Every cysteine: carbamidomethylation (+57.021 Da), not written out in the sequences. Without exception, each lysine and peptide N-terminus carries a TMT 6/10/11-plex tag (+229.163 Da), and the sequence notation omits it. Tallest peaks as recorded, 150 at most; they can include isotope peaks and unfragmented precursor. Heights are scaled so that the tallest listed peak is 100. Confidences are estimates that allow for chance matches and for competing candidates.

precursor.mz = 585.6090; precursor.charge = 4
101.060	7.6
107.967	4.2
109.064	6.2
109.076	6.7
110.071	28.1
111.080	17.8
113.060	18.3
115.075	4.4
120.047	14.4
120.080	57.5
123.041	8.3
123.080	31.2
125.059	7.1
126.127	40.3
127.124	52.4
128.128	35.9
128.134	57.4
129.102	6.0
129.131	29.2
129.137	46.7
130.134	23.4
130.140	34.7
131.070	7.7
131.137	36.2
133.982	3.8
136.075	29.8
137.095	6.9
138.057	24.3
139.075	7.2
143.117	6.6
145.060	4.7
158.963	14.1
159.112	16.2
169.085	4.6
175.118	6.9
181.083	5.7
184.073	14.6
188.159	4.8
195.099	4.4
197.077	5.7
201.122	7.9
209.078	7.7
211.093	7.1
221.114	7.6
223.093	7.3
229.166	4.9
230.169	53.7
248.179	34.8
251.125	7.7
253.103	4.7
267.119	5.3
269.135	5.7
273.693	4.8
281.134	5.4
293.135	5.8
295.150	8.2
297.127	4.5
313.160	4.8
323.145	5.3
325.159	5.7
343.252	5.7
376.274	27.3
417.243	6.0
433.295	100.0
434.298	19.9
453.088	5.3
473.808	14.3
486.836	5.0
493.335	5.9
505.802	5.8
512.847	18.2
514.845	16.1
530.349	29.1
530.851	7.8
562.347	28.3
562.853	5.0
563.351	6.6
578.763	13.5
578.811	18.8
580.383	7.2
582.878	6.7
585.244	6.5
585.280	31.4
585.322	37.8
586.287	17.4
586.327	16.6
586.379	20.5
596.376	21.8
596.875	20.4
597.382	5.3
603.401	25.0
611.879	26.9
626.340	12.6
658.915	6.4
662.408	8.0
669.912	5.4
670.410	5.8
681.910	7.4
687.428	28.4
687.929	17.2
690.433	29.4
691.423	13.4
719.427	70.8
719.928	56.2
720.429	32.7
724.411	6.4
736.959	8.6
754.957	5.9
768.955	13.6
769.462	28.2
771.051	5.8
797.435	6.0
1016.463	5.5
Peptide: M[Oxidation]KYILVTGGVISGIGK
Certainty: 0.99
Alternatives: none
Precursor error: -8.4 ppm | Backbone bonds with an ion: 11 of 15 | Precursor neutral mass: 2338.407 Da
Fragment matches: y1 +K at 376.27, y2 +G at 433.30, y3++ +I at 273.69, y4 +G at 603.40, y5 +S at 690.43, b4++ at 505.80, b5++ +L at 562.35, b6++ +V at 611.88, b7++ +T at 662.41, b9++ +GG at 719.43, b10++ +V at 768.96, b8-H2O++ at 681.91, imm Y at 136.08, tag ion at 230.17, reporter at 126.13, reporter at 127.12, reporter at 128.13, reporter at 128.13, reporter at 129.13, reporter at 129.14, reporter at 130.13, reporter at 130.14, reporter at 131.14, y2 13C at 434.30, b5++ 13C at 562.85, b5++ 13C2 at 563.35, b9++ 13C at 719.93, b9++ 13C2 at 720.43

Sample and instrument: This sample is of Mus musculus origin. Sample conditions: material: CD4+ T cell blasts; extract: streptavidin affinity purification; mixed: p110δ-AviTag vs control pull-down, unstimulated vs TCR-stimulated. enzyme=trypsin. The instrument in this experiment was Q Exactive Plus; ions were fragmented by HCD.